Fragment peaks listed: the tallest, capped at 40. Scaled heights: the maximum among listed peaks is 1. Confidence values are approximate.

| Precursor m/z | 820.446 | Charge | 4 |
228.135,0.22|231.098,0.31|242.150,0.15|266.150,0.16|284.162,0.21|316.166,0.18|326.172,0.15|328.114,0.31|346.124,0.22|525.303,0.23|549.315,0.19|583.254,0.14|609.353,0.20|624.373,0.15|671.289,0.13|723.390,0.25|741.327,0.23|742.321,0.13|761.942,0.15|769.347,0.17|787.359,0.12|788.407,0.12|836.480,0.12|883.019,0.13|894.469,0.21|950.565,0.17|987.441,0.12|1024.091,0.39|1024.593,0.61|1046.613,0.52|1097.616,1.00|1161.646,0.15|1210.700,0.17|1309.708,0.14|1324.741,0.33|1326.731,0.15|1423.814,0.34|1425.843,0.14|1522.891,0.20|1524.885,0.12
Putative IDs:
1. ETWTTSVAEVQPSVLQVVNLPLVERPVC[Carbamidomethyl]K (confidence 90%)
PTMs: carbamidomethylation on C28
Theoretical neutral mass: 3277.7380 Da
Cleavages seen: 8 of 28
Source protein: Prothrombin (F2, P00735)
Residues: 512-540
Protein's organism: Bos taurus
Precursor neutral mass: 3277.755 Da
Ions assigned:
228.135,0.22 unknown|231.098,0.31 b2|242.150,0.15 unknown|266.150,0.16 PSV-H2O internal|284.162,0.21 PSV internal|316.166,0.18 unknown|326.172,0.15 unknown|328.114,0.31 unknown|346.124,0.22 unknown|525.303,0.23 PSVLQ internal|549.315,0.19 y9++|583.254,0.14 unknown|609.353,0.20 unknown|624.373,0.15 PSVLQV internal|671.289,0.13 unknown|723.390,0.25 unknown|741.327,0.23 unknown|742.321,0.13 unknown|761.942,0.15 y13++|769.347,0.17 unknown|787.359,0.12 b7-H2O|788.407,0.12 y6|836.480,0.12 unknown|883.019,0.13 unknown|894.469,0.21 unknown|950.565,0.17 unknown|987.441,0.12 b9-H2O|1024.091,0.39 y18++|1024.593,0.61 y18++ isotope|1046.613,0.52 unknown|1097.616,1.00 y9|1161.646,0.15 unknown|1210.700,0.17 y10|1309.708,0.14 unknown|1324.741,0.33 y11|1326.731,0.15 unknown|1423.814,0.34 y12|1425.843,0.14 unknown|1522.891,0.20 y13|1524.885,0.12 unknown

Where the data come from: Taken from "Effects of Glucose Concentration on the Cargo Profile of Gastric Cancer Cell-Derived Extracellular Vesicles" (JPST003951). The sample derives from Mus musculus. The sample: strain: GAN-KP gastric cancer cells; material: extracellular vesicles from conditioned medium. Proteolysis was carried out with trypsin. These spectra were measured on Q Exactive.